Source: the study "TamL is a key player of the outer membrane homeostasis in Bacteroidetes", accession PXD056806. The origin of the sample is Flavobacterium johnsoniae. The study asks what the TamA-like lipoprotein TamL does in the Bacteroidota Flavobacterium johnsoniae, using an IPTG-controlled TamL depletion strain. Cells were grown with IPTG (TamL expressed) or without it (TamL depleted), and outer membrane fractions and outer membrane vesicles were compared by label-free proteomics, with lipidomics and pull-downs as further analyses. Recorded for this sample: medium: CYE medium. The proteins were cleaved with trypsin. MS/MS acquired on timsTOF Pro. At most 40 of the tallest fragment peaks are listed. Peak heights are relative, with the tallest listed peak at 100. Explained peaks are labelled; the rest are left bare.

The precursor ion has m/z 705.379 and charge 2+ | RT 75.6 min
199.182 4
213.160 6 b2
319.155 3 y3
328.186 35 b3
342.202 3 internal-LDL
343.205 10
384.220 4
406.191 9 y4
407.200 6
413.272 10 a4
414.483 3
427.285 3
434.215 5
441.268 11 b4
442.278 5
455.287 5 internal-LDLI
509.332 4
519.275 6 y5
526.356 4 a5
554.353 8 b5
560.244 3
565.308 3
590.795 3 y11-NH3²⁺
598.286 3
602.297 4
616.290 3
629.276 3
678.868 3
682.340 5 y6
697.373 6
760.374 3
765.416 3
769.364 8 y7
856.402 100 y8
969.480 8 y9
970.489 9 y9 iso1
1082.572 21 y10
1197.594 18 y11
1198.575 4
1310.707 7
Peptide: VLDLISSYLSDGK (confidence 0.99)
Mods: none
Formula: C63H104N14O22
Monoisotopic mass: 1408.7450 Da
Intensity explained: 76%
Backbone bonds with an ion: 9 of 12
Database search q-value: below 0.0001
Observed mass: 1408.743 Da
Order not shown by the fragments: V1-L2, D11-K13